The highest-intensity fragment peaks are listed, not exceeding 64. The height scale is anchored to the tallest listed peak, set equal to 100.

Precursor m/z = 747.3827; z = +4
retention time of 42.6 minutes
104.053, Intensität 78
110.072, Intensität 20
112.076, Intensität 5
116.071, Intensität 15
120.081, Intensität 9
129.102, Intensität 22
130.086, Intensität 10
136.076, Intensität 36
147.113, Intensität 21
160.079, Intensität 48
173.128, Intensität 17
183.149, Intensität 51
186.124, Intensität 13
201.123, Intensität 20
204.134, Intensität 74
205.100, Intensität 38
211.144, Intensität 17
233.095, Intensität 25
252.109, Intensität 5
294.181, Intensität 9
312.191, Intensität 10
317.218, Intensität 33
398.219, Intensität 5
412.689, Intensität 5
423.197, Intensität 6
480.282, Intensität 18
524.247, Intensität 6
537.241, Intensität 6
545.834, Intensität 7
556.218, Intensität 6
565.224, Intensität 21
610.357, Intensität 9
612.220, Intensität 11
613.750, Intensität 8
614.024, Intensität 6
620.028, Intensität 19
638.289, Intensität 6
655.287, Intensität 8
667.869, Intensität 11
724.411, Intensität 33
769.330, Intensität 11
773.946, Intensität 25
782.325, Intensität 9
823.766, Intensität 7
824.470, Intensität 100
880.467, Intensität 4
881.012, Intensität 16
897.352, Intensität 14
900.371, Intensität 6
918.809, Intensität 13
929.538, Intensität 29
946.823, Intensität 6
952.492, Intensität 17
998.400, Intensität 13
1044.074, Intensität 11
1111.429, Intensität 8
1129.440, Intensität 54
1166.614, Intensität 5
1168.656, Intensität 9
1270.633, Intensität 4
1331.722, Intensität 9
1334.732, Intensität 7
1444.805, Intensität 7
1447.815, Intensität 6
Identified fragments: 147.113: y1 +K; 204.134: y2 +G; 317.218: y3 +I; 480.282: y4 +Y; 545.834: y9^2; 610.357: y10^2 +E; 1334.732: y11 +D; 667.869: y11^2; 1447.815: y12 +I; 724.411: y12^2; 773.946: y13^2 +V; 824.470: y14^2 +T; 881.012: y15^2 +I; 929.538: y16^2 +P; 620.028: y16^3; 1044.074: y19^2 +GGD; 1166.614: y21^2 +NM; 823.766: y22^3 +H; 880.467: y24^3 +GL; 918.809: y25^3 +D; 952.492: y26^3 +T; 233.095: b2 +MT; 655.287: b6; 769.330: b7 +N; 900.371: b8 +M; 1129.440: b11 +GGD; 565.224: b11^2; 613.750: b12^2 +P; 129.102: y1-H2O; 130.086: y1-NH3; 186.124: y2-H2O; 1111.429: b11-H2O; 556.218: b11-H2O^2; 205.100: a2; 173.128: int TV-CO; 183.149: int PI-CO; 201.123: int TV; 211.144: int PI; 252.109: int HN; 294.181: int PIT-H2O; 312.191: int PIT; 423.197: int DGLH; 104.053: imm(M); 110.072: imm(H); 136.076: imm(Y)
Ranking:
1. MTDGLHNMGGDPITVIDEIRDLLYIGK (almost certain)
Elemental formula: C130H212N34O42S2
Error: +2.6 ppm
Backbone bonds with an ion: 19 of 26
From protein: Complement factor B (CFB, P00751)
Position in protein: 387-413

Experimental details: The sample was taken from Homo sapiens. Sample conditions: material: blood plasma. The technique used to fragment the peptides was HCD.